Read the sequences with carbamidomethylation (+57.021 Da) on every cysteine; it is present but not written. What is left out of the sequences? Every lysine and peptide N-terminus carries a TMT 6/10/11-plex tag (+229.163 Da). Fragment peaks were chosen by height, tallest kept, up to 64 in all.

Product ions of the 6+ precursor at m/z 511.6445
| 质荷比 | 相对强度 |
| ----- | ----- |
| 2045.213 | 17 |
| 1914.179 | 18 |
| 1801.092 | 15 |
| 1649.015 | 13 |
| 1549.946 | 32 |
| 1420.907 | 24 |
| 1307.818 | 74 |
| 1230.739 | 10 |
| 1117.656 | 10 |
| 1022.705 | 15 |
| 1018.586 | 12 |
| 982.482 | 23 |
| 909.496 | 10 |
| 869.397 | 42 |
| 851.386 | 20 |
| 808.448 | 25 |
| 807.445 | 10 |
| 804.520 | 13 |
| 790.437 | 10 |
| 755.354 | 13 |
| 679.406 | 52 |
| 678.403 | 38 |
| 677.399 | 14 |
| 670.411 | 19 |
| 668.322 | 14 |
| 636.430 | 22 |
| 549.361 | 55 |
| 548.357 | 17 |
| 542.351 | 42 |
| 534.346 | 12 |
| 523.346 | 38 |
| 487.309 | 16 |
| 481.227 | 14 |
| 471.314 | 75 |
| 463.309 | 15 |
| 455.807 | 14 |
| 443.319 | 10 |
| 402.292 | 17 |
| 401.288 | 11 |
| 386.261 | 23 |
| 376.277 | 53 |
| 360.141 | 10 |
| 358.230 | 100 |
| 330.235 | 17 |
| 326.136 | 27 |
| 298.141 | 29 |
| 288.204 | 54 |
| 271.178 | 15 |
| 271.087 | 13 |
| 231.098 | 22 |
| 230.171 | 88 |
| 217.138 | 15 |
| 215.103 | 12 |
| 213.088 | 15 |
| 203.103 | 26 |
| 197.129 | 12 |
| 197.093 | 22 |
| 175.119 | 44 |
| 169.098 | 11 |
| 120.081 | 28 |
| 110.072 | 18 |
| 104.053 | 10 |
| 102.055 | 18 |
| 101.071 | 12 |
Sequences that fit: {"QLAQIKEM[+15.9949]VELPLRHPALFK": "very high"}
Molecular formula: C133[13C]12H241N32[15N]3O34S; Precursor mass error: -0.2 ppm; Matched intensity: 44%; Source protein: Transitional endoplasmic reticulum ATPase (VCP, P55072); Location: 212-231; Protein's organism: Homo sapiens; Precursor neutral mass: 3063.823 Da
Peak identities: imm Q 101.07 | imm E 102.06 | imm M 104.05 | imm H 110.07 | imm F 120.08 | whole tag 230.17 | a1 330.24 | b1 358.23 | y1 376.28 | a2 443.32 | b2 471.31 | y2 523.35 | b3 542.35 | y3 636.43 | b4 670.41 | y5 804.52 | y9 1307.82 | y10 1420.91 | y11 1549.95 | y12 1649.02

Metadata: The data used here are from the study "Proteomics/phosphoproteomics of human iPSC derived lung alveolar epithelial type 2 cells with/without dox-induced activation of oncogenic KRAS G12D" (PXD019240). Sample origin: Homo sapiens. Conditions of this sample: strain: iPSC line with NKX2-1 GFP and SFTPC tdTomato reporters; material: iPSC-derived alveolar epithelial type 2 cells; genotype: doxycycline-inducible KRAS G12D in AAVS1; extract: whole proteome; tmt mix: doxycycline vs vehicle. Digestion was done with trypsin. The spectra were recorded on Q Exactive HF-X. The peak lists were processed by MaxQuant, which moves fragments of known charge to their 1+ m/z.